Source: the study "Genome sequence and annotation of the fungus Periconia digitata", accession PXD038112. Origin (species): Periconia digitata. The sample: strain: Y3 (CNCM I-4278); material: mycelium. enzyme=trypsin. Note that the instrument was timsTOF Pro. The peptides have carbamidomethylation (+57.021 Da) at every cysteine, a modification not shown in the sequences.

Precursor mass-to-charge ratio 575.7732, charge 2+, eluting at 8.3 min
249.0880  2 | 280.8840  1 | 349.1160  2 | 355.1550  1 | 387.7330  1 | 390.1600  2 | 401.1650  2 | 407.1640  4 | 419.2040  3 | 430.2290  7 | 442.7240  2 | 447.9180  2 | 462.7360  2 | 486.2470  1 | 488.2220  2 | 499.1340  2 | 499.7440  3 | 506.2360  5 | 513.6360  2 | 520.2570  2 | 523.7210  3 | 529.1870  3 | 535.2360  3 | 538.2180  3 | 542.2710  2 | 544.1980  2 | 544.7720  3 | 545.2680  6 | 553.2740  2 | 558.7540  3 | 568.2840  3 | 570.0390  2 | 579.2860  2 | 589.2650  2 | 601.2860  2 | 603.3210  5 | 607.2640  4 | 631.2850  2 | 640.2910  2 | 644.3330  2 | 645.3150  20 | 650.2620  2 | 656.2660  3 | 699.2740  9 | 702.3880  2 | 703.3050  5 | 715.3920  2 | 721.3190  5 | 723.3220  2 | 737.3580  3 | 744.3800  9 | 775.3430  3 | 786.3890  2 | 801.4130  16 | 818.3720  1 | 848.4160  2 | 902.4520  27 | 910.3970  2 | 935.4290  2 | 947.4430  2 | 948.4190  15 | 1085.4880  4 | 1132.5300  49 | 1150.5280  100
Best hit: [-17.0265]-QHTGVTNPEGK
Match probability: 0.99
Next best: -
PTMs: cyclisation to pyroglutamate on the N-terminus
Mass error: -8.3 ppm
Intensity explained: 27%
Backbone bonds with an ion: 7 of 10
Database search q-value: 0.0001
Protein: Catalase-peroxidase (katG, A0A9W4U6S2)
Taxon: Periconia digitata
Stretches of unproven order: T6-N7, E9-K11
Ions assigned:
b4 407.1640
y4 430.2290
y9-H2O++ 442.7240
b5-H2O 488.2220
b5 506.2360
y10++ 520.2570
b6-H2O 589.2650
y6 645.3150
b7-H2O 703.3050
b7 721.3190
y7 744.3800
y8 801.4130
b8 818.3720
y9 902.4520